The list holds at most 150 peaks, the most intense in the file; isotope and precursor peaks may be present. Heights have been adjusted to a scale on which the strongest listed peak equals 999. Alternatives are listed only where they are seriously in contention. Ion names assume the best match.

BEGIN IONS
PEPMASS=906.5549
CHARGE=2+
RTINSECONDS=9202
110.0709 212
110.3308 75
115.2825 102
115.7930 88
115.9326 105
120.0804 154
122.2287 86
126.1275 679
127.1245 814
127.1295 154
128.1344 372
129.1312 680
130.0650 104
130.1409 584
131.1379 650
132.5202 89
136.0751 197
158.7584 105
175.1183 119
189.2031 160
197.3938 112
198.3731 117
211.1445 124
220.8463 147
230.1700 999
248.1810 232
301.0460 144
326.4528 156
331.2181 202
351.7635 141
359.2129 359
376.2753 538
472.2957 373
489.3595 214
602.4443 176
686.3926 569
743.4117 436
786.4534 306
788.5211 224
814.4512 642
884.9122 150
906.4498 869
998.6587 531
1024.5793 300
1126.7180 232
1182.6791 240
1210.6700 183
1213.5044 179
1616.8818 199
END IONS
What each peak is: 376.2753 y1+; 489.3595 y2+; 602.4443 y3+; 788.5211 y4+; 998.6587 y6+; 1126.7180 y8+; 359.2129 b1+; 472.2957 b2+; 686.3926 b4+; 743.4117 b5+; 814.4512 b6+; 1024.5793 b8+; 1210.6700 b9+; 331.2181 a1+; 786.4534 a6+; 1182.6791 a9+; 211.1445 internal PL; 230.1700 cleaved tag; 126.1275 reporter; 127.1245 reporter; 127.1295 reporter; 128.1344 reporter; 129.1312 reporter; 130.1409 reporter; 131.1379 reporter
Peptide: (tmt)-ELVDGAPLWLLK(tmt), 0.99
Modified residues: a TMT 6/10/11-plex tag on the N-terminus and a TMT 6/10/11-plex tag on K12
Formula: C81[13C]8H144N16[15N]2O21
Intensity explained: 72%
Cleavages seen: 9 of 11
Protein match: F-box protein 2 (FBXO2, A0ABI8ALC5)
Observed mass: 1811.095 Da
Order not shown by the fragments: V3-D4, P7-L8

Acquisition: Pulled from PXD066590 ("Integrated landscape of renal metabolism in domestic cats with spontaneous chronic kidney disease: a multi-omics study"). In terms of species, the sample is from Felis catus. Conditions of this sample: material: kidney medulla. Protease: trypsin. What were the spectra measured on? Orbitrap Fusion Lumos.